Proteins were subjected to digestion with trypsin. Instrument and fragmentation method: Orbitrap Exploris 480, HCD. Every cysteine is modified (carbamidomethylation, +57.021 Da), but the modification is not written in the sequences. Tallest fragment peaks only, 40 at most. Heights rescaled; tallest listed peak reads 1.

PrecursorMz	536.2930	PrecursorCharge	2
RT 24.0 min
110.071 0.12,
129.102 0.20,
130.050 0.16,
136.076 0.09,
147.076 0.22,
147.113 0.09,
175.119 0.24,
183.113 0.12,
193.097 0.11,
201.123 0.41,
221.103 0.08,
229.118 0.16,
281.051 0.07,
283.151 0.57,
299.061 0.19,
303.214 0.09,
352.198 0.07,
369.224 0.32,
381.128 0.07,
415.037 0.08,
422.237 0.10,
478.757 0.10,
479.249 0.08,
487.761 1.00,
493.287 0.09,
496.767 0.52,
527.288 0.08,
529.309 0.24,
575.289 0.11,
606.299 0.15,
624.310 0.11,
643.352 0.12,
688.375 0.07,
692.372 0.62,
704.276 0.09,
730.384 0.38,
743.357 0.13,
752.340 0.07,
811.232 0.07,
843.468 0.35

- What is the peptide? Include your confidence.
  EVLSNPEKR
How sure: almost certain, 99%

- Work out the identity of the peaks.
  175.119 y(1) | 201.123 a(2) | 229.118 b(2) | 303.214 y(2) | 422.237 y(7)(2+) | 527.288 prec-H2O(2+) | 529.309 y(4) | 643.352 y(5) | 730.384 y(6) | 752.340 b(7)-NH3 | 843.468 y(7)

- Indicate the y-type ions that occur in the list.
  y1, y2, y4, y5, y6 and y7.

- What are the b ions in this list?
  b2.

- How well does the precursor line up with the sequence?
  The mass error is -0.5 ppm, as the calculated m/z is 536.2933.

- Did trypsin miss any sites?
  The missed-cleavage count is 1, with no cut after K8.